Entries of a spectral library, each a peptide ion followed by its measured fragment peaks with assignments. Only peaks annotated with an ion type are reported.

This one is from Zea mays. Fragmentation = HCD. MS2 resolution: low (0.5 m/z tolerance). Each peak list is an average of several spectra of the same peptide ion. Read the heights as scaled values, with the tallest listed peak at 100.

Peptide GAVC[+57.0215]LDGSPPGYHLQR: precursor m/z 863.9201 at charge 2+
129.25/9.2 b2+
175.10/6.4 y1+
228.20/9.5 b3+
303.24/5.2 y2+
388.30/7.5 b4+
416.39/7.4 y3+
484.31/16.3 y8++ or b5-NH3+
553.40/8.3 y4+
750.65/5.5 y13++
773.34/5.7 y6+
870.50/16.5 y7+
871.60/10.8 y7+ M+1
950.54/5.6 y8-NH3+
967.61/100.0 y8+
968.59/44.2 y8+ M+1
1054.60/7.9 y9+
1094.58/4.3 y10-NH3+
1111.69/28.6 y10+
1112.62/19.5 y10+ M+1
1208.70/6.6 y11-H2O+
1226.61/28.1 y11+
1227.56/19.8 y11+ M+1
1339.70/10.4 y12+
1340.74/8.5 y12+ M+1
Assignment confidence: firm, 99%

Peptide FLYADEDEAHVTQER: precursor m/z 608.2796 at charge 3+
136.11/67.0 imm. Y
175.24/16.4 y1+
233.21/100.0 a2+
261.21/26.2 b2+
304.27/5.8 y2+
385.41/14.5 y6++
420.96/7.8 y7++
432.32/10.2 y3+
476.51/7.1 y8-H2O++
485.47/7.8 y8++
533.41/54.8 y4+
534.41/13.7 y4+ M+1
542.91/14.0 y9++
598.53/13.5 y10-H2O++
632.46/61.5 y5+
633.45/16.2 y5+ M+1
665.09/49.2 y11++
691.56/6.5 y12-H2O++
700.59/58.2 y12++
769.51/55.9 y6+
770.51/19.3 y6+ M+1
782.14/82.9 y13++
838.71/7.0 y14++
840.55/35.9 y7+
841.53/11.5 y7+ M+1
969.55/19.8 y8+
970.57/7.7 y8+ M+1
1084.55/19.9 y9+
1085.56/7.4 y9+ M+1
1213.63/7.9 y10+
1328.66/13.5 y11+
1329.65/7.1 y11+ M+1
Assignment confidence: firm, 99%

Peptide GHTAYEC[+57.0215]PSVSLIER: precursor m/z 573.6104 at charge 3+
136.06/16.5 imm. Y
157.11/9.4 y1-H2O+
167.14/13.2 a2+
175.15/19.6 y1+
195.17/17.6 b2+
278.20/5.4 b3-H2O+
287.27/4.7 y2-NH3+
296.26/10.6 b3+
304.27/6.0 y2+
349.22/9.3 b4-H2O+
367.27/11.9 b4+
400.33/3.7 y3-NH3+
410.38/4.1 b7++
417.41/19.6 y3+
450.92/19.0 y8++
512.34/8.3 b5-H2O+
530.39/40.9 y4+
531.39/8.9 y4+ M+1
599.39/4.2 y5-H2O+
617.46/100.0 y5+
618.44/19.2 y5+ M+1
631.40/5.4 a6+
641.33/16.6 b6-H2O+
642.35/4.4 b6-H2O+ M+1
659.40/32.7 b6+
660.35/7.0 b6+ M+1
716.55/44.1 y6+
717.53/10.6 y6+ M+1
785.54/5.4 y7-H2O+
801.40/13.9 b7-H2O+
802.41/4.4 b7-H2O+ M+1
803.54/38.9 y7+
804.56/7.6 y7+ M+1
819.42/33.2 b7+
820.41/7.3 b7+ M+1
882.59/14.5 y8-H2O+
900.59/74.4 y8+
901.68/19.6 y8+ M+1
985.43/12.2 b9-H2O+
986.44/3.9 b9-H2O+ M+1
1003.55/3.9 b9+
Assignment confidence: firm, 99%

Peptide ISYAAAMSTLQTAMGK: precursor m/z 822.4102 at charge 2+
507.35/54.9 y5+
577.36/18.2 b6+
635.43/33.8 y6+
748.50/32.2 y7+
849.56/34.9 y8+
936.58/100.0 y9+
937.58/32.7 y9+ M+1
1067.60/93.2 y10+
1068.56/36.4 y10+ M+1
1138.62/87.6 y11+
1139.63/43.8 y11+ M+1
1209.68/62.9 y12+
1210.68/31.9 y12+ M+1
1280.74/32.1 y13+
1281.72/15.0 y13+ M+1
1443.79/8.2 y14+
Assignment confidence: firm, 99%

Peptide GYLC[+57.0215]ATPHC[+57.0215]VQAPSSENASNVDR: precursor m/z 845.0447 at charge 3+
157.13/7.6 y1-H2O+
175.16/20.6 y1+
193.11/31.0 a2+
221.17/17.8 b2+
290.20/7.5 y2+
334.21/10.4 b3+
494.34/10.5 b4+
588.46/43.7 y11++
590.34/23.9 y5+
591.43/7.6 y5+ M+1
624.17/13.1 y12++
661.35/18.1 y6+
775.48/31.3 y7+
776.52/12.0 y7+ M+1
886.24/16.5 y16++
904.59/16.5 y8+
934.70/32.0 y17++
963.64/9.3 b18-H2O++
991.52/26.0 y9+
992.59/7.6 y9+ M+1
1020.73/12.5 y19++
1061.54/6.8 y10-NH3+
1078.52/32.4 y10+
1079.52/14.0 y10+ M+1
1100.71/20.0 y20++
1159.59/10.2 b10+
1175.60/100.0 y11+
1176.59/44.4 y11+ M+1
1246.66/28.1 y12+
1247.72/8.9 y12+ M+1
1287.67/8.6 b11+
1358.73/19.4 b12+
1359.76/18.0 b12+ M+1
1374.67/12.3 y13+
1375.78/7.0 y13+ M+1
Assignment confidence: firm, 99%